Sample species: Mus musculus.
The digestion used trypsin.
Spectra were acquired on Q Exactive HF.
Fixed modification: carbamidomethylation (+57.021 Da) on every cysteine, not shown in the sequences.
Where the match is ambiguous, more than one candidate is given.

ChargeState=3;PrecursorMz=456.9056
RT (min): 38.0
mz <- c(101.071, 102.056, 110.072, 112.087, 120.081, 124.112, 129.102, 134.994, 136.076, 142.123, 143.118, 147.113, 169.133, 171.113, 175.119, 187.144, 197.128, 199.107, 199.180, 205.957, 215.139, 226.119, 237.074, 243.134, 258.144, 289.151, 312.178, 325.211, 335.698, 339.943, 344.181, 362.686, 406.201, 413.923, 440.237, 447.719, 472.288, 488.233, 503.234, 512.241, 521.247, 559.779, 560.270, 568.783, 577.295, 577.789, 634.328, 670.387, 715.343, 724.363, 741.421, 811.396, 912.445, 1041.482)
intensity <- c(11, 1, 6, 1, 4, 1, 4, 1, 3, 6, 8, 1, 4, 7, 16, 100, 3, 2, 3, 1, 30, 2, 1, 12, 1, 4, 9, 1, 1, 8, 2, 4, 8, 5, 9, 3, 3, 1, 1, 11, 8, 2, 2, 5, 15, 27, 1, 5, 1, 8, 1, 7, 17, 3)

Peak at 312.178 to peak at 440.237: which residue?
That is a gap of 128.059, so it matches glutamine (Q) (residue mass 128.059).

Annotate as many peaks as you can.
y1 +R 175.119
y2 +H 312.178
y3 +Q 440.237
y4 +H 577.295
y4++ 289.151
y5 +F 724.363
y5++ 362.686
y6 +S 811.396
y6++ 406.201
y7 +T 912.445
y8 +E 1041.482
y8++ 521.247
y9++ +L 577.789
y10++ +I 634.328
b2 +TI 215.139
y4-NH3 560.270
y7-H2O++ 447.719
y8-H2O++ 512.241
y9-H2O++ 568.783
b2-H2O 197.128
a2 187.144
LE internal 243.134
LET internal 344.181
Q immonium 101.071
E immonium 102.056
H immonium 110.072
R-NH3 immonium 112.087
F immonium 120.081

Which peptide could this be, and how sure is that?
TILETSFHQHR
Estimated confidence: secure, 99%

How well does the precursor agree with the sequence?
Theoretical m/z = 456.9055, thus error = +0.3 ppm.

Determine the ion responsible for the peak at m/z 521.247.
The ion at m/z 521.247 is y8++, corresponding to the last 8 residues (ETSFHQHR), charge 2+.

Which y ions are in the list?
y1, y2, y3, y4, y5, y6, y7, y8, y9 and y10.